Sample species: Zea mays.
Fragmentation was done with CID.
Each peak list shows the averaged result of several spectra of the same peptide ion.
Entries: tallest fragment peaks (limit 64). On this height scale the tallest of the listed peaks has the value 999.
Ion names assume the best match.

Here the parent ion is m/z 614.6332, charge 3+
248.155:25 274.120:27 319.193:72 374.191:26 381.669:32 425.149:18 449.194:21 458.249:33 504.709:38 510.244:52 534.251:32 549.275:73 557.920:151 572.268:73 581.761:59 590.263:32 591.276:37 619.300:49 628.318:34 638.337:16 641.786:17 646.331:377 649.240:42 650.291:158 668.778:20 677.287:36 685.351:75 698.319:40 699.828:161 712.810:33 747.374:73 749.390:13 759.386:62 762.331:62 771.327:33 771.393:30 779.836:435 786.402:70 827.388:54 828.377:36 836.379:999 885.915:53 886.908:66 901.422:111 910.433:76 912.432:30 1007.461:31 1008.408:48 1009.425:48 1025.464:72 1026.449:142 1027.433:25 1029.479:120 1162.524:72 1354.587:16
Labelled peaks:
- y2, 248.155
- y3, 319.193
- y5, 549.275
- y6, 646.331
- y7, 747.374
- y7++, 374.191
- y8, 910.433
- y9, 1025.464
- y10, 1162.524
- y10++, 581.761
- y11++, 650.291
- y12++, 699.828
- y13++, 779.836
- y14++, 836.379
- y14+++, 557.920
- y15++, 885.915
- b13++, 762.331
- y6-H2O, 628.318
- y9-H2O, 1007.461
- y11-NH3++, 641.786
- y13-NH3++, 771.327
- y14-H2O++, 827.388
- int. LC(+57.02), 274.120
- int. LC(+57.02)VH, 510.244
What it could be:
1. AVLC(+57.02)VHHDYTPTEATK - 0.99
Molecular formula: C80H124N22O26S | Explained intensity: 69% | Residues whose order the peaks leave open: T12-E13, T15-K16